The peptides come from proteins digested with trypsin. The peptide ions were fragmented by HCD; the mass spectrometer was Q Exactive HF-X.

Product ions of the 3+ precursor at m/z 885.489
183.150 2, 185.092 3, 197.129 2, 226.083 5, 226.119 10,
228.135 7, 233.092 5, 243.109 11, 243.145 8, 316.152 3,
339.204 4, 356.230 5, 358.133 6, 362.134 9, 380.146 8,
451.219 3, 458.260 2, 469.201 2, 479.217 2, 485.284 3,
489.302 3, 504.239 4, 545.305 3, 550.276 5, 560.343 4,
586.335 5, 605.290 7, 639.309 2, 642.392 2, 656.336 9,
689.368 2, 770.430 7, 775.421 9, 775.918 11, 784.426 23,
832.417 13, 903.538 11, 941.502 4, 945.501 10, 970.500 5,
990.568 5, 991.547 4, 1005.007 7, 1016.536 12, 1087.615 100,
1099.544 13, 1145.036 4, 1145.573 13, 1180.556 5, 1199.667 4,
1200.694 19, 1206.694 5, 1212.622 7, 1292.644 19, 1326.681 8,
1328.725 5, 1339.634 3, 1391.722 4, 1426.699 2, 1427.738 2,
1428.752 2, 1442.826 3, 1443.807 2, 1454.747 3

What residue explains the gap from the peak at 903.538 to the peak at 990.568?
The gap comes to 87.030. The residue that fits is serine (S), residue mass 87.032.

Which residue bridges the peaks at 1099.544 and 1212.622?
A gap of 113.078 fits leucine or isoleucine (L/I), residue mass 113.084.

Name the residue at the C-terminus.
K, that is, lysine.

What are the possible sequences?
1) NQDKGISNLELNKLPSPVFAQTLK (99%)

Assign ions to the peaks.
1087.615 = y10 | 784.426 = b14 2+ | 1200.694 = y11 | 1099.544 = b10 | 243.109 = b2 | 903.538 = y8 | 775.918 = b14-NH3 2+ | 656.336 = b6 | 775.421 = b14-H2O 2+ | 243.145 = int(NK) | 1326.681 = b12 | 1212.622 = b11 | 228.135 = int(NL) | 358.133 = b3 | 226.083 = b2-NH3 | 990.568 = y9 | 550.276 = b10 2+ | 970.500 = b9 | 1206.694 = y22 2+ | 356.230 = int(LNK) | 991.547 = y18-NH3 2+ | 560.343 = y5 | 1442.826 = y13 | 185.092 = int(PS) | 489.302 = y4 | 1454.747 = b13 | 639.309 = b6-NH3 | 197.129 = int(PV) | 469.201 = b4-NH3
Probable co-eluting peptide: YSEVFEAINITNNEK, charge 2, m/z 885.93; its peaks: 380.146 = b3 | 479.217 = b4 | 504.239 = y4 | 605.290 = y5 | 832.417 = y7 | 945.501 = y8 | 1016.536 = y9 | 1145.573 = y10 | 1292.644 = y11 | 1391.722 = y12